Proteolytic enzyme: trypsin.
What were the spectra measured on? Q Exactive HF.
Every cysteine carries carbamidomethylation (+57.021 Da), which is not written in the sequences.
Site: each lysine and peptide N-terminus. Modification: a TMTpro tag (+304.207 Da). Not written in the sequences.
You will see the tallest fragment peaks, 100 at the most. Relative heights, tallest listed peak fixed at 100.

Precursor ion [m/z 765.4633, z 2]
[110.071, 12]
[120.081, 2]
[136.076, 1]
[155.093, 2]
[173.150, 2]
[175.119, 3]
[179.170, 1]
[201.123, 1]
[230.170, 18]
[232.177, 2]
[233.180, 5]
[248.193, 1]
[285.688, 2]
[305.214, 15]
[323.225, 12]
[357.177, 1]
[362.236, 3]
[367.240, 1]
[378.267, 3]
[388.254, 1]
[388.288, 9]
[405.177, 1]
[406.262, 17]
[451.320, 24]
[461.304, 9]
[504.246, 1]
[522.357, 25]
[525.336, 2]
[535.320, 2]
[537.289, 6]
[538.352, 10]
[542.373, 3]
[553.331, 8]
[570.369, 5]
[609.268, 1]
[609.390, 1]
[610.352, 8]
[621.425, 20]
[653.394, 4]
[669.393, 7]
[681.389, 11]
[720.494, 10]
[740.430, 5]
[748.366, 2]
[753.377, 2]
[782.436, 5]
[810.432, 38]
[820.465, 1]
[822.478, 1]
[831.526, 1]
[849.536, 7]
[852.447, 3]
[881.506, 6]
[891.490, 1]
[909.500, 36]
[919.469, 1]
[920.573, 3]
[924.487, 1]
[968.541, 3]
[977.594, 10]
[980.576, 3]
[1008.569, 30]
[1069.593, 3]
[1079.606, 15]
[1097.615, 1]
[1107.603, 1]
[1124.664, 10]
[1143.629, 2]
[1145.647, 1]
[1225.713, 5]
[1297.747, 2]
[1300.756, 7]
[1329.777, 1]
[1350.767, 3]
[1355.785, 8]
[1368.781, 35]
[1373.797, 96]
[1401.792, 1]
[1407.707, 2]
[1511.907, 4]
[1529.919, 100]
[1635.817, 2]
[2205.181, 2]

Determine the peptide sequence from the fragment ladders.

Charge 2+ and m/z 765.4633 put the neutral mass of the precursor at 1528.912 Da.

y series, C-terminal residue first, counted from water plus a proton (19.018):
y1 451.320: +432.302 = K(+304.21)
y2 522.357: +71.037 = A
y3 621.425: +99.068 = V
y4 720.494: +99.069 = V
y5 849.536: +129.042 = E
y6 920.573: +71.037 = A
y7 977.594: +57.021 = G
y8 1124.664: +147.070 = F
Going from the last y ion to the whole peptide (MH+): 405.26 = T with the terminal +304.21

b ions: N-terminus first, starting mass one proton (1.007):
b1 406.262: +405.255 = T with the terminal +304.21
b2 553.331: +147.069 = F
b3 610.352: +57.021 = G
b4 681.389: +71.037 = A
b5 810.432: +129.043 = E
b6 909.500: +99.068 = V
b7 1008.569: +99.069 = V
b8 1079.606: +71.037 = A
From the last b ion to the whole peptide (MH+, less water): 432.30 = K(+304.21)

The matched sequence, TFGAEVVAK, has a theoretical mass of 1528.911 Da.

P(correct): 99%
Peak assignments:
imm. F	120.081
intact tag	305.214
internal GAEV	357.177
a1	378.267
internal FGAE	405.177
b1	406.262
y1	451.320
y2	522.357
a2	525.336
b2-H2O	535.320
b2	553.331
b3	610.352
y3	621.425
a4	653.394
b4	681.389
y4	720.494
a5	782.436
b5	810.432
y5-H2O	831.526
y5	849.536
a6	881.506
b6-H2O	891.490
b6	909.500
y6	920.573
y7	977.594
a7	980.576
b7	1008.569
b8	1079.606
y8	1124.664
precursor	1529.919